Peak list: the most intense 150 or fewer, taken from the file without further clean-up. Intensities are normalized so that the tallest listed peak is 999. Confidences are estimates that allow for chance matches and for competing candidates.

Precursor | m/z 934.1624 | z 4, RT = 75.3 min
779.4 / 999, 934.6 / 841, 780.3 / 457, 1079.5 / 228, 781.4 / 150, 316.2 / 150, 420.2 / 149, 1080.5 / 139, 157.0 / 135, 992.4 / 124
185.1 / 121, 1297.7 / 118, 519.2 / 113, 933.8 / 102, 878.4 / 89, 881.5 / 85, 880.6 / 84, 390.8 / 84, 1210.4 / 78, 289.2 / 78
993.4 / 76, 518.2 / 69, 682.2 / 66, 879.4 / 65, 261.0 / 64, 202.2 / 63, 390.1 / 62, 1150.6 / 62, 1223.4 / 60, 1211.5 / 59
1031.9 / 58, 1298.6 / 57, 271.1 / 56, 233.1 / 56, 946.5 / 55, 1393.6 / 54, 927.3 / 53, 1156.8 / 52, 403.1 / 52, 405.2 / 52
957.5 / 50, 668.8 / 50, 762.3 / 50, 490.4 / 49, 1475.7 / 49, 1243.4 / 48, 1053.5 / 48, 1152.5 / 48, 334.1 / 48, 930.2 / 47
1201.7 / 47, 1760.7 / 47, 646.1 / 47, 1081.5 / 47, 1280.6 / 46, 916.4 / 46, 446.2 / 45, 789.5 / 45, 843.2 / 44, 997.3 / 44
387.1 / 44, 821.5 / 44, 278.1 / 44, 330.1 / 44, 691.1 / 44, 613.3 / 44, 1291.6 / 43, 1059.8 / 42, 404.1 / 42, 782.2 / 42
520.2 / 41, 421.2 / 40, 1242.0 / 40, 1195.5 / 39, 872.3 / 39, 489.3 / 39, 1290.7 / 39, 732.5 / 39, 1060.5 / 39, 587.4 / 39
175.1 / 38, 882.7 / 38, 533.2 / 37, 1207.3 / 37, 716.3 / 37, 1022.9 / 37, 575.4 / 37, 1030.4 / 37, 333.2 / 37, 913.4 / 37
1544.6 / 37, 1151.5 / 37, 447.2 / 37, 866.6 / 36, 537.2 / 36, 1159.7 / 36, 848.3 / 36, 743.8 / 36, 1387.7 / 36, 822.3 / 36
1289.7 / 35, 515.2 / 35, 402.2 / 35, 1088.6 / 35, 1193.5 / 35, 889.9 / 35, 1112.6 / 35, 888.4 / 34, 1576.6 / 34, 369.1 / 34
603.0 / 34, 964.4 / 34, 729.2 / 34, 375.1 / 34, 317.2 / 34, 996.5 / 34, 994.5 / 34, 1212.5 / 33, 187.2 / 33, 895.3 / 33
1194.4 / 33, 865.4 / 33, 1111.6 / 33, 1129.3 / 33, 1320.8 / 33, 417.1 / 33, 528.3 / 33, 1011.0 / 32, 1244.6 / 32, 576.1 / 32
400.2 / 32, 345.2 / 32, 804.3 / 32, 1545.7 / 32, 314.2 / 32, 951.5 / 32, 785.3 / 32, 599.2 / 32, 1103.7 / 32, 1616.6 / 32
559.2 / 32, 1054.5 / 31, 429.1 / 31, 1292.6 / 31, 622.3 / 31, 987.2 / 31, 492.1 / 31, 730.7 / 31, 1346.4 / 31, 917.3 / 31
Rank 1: AIMMASQ[Deamidated]SLMC[Carbamidomethyl]GHQDVMVAGGMESMSNVPYVMNR
Chance of being right: 0.55
Close rivals: AIMMASQSLMC[Carbamidomethyl]GHQDVMVAGGMESMSNVPYVMNR with an M+1 precursor 0.30; AIMMASQSLMC[Carbamidomethyl]GHQDVMVAGGMESMSN[Deamidated]VPYVMNR 0.05
Measured neutral mass: 3732.620 Da
Annotation (top candidate): 157.0 [y1-H2O or a2]; 175.1 [y1]; 185.1 [b2]; 271.1 [y2-H2O]; 289.2 [y2]; 316.2 [b3]; 420.2 [y3]; 421.2 [y3 13C]; 429.1 [b4-H2O]; 518.2 [b5]; 519.2 [y4]; 520.2 [y4 13C]; 682.2 [y5]; 716.3 [b7-H2O]; 779.4 [y6]; 780.3 [y6 13C]; 804.3 [b8-NH3]; 878.4 [y7]; 881.5 [b16++]; 916.4 [b9-H2O]; 917.3 [b9-H2O 13C]; 992.4 [y8]; 993.4 [y8 13C]; 1031.9 [b19++]; 1079.5 [y9]; 1080.5 [y9 13C]; 1193.5 [y10-NH3]; 1194.4 [y10-NH3 13C]; 1280.6 [y11-NH3]; 1297.7 [y11]; 1298.6 [y11 13C]

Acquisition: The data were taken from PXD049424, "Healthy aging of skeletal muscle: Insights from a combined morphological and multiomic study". The sample was prepared from Homo sapiens. Experimental condition: material: skeletal muscle biopsy; clinical group: healthy (no neuromuscular disorder); extract: whole tissue protein lysate, tryptic digest. Proteins were digested with trypsin. MS instrument: Orbitrap Fusion Lumos | fragmentation: HCD. Fragment masses are of low resolution, good to about 0.5 m/z.